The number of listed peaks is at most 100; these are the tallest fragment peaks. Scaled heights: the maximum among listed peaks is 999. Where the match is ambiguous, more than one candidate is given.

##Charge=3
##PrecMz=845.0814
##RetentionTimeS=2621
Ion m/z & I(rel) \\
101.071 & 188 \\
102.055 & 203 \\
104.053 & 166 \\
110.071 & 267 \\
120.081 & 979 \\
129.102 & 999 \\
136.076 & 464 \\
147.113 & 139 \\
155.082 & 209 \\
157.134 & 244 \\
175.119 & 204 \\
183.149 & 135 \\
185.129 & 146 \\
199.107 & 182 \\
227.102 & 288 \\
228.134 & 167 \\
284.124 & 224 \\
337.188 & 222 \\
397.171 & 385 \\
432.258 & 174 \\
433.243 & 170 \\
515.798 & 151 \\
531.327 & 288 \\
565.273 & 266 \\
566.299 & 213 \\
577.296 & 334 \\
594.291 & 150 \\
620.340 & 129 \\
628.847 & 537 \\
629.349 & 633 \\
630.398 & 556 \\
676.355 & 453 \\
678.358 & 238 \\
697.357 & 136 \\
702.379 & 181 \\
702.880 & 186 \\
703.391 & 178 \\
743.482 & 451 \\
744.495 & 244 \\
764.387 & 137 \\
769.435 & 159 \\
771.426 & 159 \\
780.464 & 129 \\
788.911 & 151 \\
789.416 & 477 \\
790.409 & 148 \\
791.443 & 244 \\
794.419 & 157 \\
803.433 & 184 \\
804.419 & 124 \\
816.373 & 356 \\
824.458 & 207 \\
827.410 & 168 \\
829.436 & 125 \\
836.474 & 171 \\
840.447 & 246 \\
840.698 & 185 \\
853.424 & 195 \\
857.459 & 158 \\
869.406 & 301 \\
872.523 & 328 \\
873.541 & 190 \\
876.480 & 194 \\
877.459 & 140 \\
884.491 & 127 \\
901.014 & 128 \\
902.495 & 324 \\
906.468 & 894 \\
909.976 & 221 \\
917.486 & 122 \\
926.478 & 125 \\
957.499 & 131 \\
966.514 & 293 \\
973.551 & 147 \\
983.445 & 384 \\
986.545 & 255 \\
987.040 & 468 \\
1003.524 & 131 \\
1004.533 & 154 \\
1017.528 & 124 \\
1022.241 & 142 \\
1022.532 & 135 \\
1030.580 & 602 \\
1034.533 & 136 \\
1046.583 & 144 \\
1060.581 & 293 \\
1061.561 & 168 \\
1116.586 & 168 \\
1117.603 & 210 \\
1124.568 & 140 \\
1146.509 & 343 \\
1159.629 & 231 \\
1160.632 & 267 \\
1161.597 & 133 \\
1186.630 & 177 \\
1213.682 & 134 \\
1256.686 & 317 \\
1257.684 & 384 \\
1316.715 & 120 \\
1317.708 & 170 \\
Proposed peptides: {"VFTAQELIPGLSMYNGDTYSAQK": "90%"}
Modifications: none
Precursor mass error: +0.7 ppm
Bonds covered: 9 of 22
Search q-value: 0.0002
Order not shown by the fragments: V1-L7, P9-S12, G16-D17, T18-Y19, S20-Q22
Peak identities: Imm-Q 101.071 | Imm-E 102.055 | Imm-M 104.053 | Imm-F 120.081 | y1-H2O 129.102 | Imm-Y 136.076 | y1 147.113 | y4 433.243 | y6 697.357 | b7 789.416 | y15^2+ 816.373 | y8 869.406 | b8-H2O 884.491 | b8 902.495 | y9 983.445 | y10 1146.509 | b12 1256.686 | b12 isotope 1257.684
Further peaks fit a co-eluting peptide: AIQHDLLDPLSLKLLEGDFPEGTEIVVREK, charge 4, m/z 844.45; its peaks: b2 185.129 | y3 432.258 | y4 531.327 | b5 565.273 | y5 630.398 | b6 678.358 | y6 743.482 | b7 791.443 | y7 872.523 | b8 906.468 | b9 1003.524 | y10 1159.629 | b12 1316.715

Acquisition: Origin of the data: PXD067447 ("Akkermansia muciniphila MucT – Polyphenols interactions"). Organism of origin: Akkermansia muciniphila ATCC BAA-835. Recorded for this sample: strain: MucT (ATCC BAA-835); material: cells; medium: basal medium; treatment: vehicle control; time: 12 h. The digesting enzyme was trypsin. Tandem mass spectra were obtained on Orbitrap Exploris 480 by means of HCD fragmentation.